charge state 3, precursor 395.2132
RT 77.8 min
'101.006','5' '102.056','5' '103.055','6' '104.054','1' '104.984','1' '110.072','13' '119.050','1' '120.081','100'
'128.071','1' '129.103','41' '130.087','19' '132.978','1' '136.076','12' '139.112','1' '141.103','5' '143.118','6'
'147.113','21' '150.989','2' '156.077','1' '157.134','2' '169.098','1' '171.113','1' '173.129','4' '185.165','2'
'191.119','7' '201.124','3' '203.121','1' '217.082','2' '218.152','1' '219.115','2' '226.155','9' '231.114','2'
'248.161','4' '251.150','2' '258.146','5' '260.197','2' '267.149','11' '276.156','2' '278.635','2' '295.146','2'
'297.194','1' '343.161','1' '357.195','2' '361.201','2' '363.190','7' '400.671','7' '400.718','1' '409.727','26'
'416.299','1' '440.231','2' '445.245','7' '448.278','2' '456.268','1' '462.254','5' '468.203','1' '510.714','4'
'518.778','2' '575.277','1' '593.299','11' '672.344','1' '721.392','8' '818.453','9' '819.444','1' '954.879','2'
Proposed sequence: FFAPKMVSEK, probability 99%
Elemental formula: C56H86N12O14S
Backbone bonds with an ion: 9 of 9
Protein: Ras GTPase-activating-like protein IQGAP2 (IQGAP2, Q13576)
Protein positions: 81-90
Protein's organism: Homo sapiens
Measured neutral mass: 1182.618 Da
Order taken from the database: none
Ions assigned: immonium E = 102.056 | immonium M = 104.054 | immonium F = 120.081 | y1-H2O = 129.103 | y1-NH3 = 130.087 | internal AP-CO = 141.103 | y1 = 147.113 | internal AP = 169.098 | internal FA-CO = 191.119 | internal SE = 217.082 | internal FA = 219.115 | internal PK = 226.155 | y2-H2O = 258.146 | a2 = 267.149 | y2 = 276.156 | b2 = 295.146 | internal APK = 297.194 | internal PKM = 357.195 | y6++ = 361.201 | y3 = 363.190 | y7-H2O++ = 400.718 | y7++ = 409.727 | y8++ = 445.245 | internal PKMV = 456.268 | y4 = 462.254 | y9++ = 518.778 | y5 = 593.299 | internal PKMVSE = 672.344 | y6 = 721.392 | y7 = 818.453

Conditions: The sample analysed here came from Homo sapiens. The sample: method: Q Exactive, LC-MS/MS. enzyme=trypsin. The spectra were recorded with HCD fragmentation.